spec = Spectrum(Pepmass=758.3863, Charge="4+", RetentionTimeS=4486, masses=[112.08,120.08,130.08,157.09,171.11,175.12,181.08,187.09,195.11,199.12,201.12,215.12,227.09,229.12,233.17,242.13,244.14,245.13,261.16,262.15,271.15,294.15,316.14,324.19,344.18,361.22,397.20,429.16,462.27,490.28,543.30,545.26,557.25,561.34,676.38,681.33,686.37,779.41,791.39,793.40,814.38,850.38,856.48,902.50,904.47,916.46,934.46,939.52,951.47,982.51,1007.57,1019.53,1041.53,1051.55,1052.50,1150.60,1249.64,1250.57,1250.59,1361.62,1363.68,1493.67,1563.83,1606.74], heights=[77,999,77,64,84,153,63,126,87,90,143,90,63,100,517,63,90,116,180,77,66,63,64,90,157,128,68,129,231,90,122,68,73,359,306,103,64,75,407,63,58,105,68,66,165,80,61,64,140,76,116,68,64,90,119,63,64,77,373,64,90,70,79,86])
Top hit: FLLDQPTTTAGRHPESDIFLDDVTVSR
Reliability: probable
Molecular formula: C133H208N36O45; Monoisotopic mass: 3029.5094 Da; Precursor mass error: +2.2 ppm; Explained intensity: 45%; Bond coverage: 9 of 26; From protein: Oxoglutarate dehydrogenase inhibitor (odhI, Q8NQJ3); Residues: 61-87; Protein's organism: Corynebacterium glutamicum; Residues the ladder does not order: F1-L2, L3-T8, T9-I18, S26-R27
Annotation:
120.08	imm F
201.12	int. VT
233.17	a2
244.14	y2-H2O
245.13	y2-NH3
261.16	b2
262.15	y2
361.22	y3
429.16	int. PESD
462.27	y4
561.34	y5
791.39	y7
904.47	y8
916.46	b8
934.46	y16-H2O(2+)
1051.55	y9

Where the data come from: Sample: Corynebacterium glutamicum ATCC 13032. The sample: strain: ATCC 13032; genotype: wild type; material: cells; medium: glucose minimal medium; time: late exponential phase; treatment: regular iron; dose: 36 µM iron. For digestion, trypsin was used. The measurements were made on TripleTOF 6600.